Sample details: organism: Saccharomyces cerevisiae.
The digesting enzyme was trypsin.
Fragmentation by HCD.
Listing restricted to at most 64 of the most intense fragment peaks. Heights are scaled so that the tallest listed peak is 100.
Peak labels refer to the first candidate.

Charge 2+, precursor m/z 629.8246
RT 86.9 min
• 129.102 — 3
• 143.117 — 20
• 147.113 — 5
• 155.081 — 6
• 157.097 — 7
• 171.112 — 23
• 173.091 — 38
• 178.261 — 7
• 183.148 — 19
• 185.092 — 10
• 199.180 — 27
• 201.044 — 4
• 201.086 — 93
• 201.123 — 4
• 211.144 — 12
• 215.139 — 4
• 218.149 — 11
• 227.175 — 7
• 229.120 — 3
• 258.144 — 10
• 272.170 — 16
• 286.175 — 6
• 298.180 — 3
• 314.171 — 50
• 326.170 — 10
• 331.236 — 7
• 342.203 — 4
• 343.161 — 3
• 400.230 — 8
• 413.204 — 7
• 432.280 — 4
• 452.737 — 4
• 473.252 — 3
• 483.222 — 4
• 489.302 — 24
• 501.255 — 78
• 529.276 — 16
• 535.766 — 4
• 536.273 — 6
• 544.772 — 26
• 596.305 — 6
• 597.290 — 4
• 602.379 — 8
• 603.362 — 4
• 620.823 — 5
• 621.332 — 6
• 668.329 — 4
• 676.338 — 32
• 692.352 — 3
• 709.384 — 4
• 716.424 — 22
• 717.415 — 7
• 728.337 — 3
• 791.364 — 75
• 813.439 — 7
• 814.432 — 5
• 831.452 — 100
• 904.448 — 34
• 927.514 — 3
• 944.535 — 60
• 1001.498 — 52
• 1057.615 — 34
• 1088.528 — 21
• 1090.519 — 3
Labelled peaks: 272.170: y2 +PR | 400.230: y3 +Q | 529.276: y4 +E | 676.338: y5 +F | 791.364: y6 +D | 904.448: y7 +L | 1001.498: y8 +P | 501.255: y8²⁺ | 1088.528: y9 +S | 544.772: y9²⁺ | 171.112: b2 +GI | 258.144: b3 +S | 535.766: y9-H2O²⁺ | 143.117: a2 | 620.823: prec-H2O²⁺ | 326.170: int. PLD | 413.204: int. SPLD
Proposed sequence: GISPLDFEQPR 99%
Molecular formula: C56H87N15O18; Calculated monoisotopic mass: 1257.6354 Da; Bond coverage: 8 of 10; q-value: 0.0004; Measured neutral mass: 1257.635 Da